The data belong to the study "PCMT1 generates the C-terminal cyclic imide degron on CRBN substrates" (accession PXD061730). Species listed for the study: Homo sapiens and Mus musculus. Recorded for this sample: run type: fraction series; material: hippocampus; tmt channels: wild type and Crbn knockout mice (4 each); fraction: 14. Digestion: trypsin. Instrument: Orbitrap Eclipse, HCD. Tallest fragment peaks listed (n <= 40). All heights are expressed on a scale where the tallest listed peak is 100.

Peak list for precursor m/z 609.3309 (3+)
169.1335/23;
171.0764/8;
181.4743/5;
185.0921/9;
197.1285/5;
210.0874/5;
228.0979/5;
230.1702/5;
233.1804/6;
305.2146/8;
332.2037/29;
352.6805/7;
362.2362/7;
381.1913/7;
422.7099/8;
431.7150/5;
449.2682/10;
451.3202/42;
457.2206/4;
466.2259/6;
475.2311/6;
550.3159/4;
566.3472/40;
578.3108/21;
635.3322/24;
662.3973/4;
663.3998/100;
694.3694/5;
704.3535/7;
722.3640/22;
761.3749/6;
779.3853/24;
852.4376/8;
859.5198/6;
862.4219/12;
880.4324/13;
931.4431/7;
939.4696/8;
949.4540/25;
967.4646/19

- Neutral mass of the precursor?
  Neutral mass: 1824.971 Da; formula: (m/z − 1.00728) × 3.

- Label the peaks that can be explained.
  663.3998 is y3, 451.3202 is y1, 566.3472 is y2, 332.2037 is y3++, 949.4540 is b8-H2O, 779.3853 is b6, 635.3322 is b4, 169.1335 is int PV-CO, 722.3640 is b5, 578.3108 is b3, 967.4646 is b8, 880.4324 is b7, 862.4219 is b7-H2O, 449.2682 is b2, 185.0921 is int SP, 305.2146 is tag ion, 939.4696 is a8, 852.4376 is a7, 362.2362 is b1, 704.3535 is b5-H2O, 761.3749 is b6-H2O, 859.5198 is y5, 197.1285 is int PV, 694.3694 is a5, 550.3159 is a3

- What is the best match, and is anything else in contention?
  (+304.21)-GSEGSGTSPVPDK(+304.21), high

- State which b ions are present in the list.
  b1, b2, b3, b4, b5, b6, b7 and b8.

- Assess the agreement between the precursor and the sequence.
  Error -0.3 ppm vs. calculated m/z 609.3311.

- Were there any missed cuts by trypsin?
  None.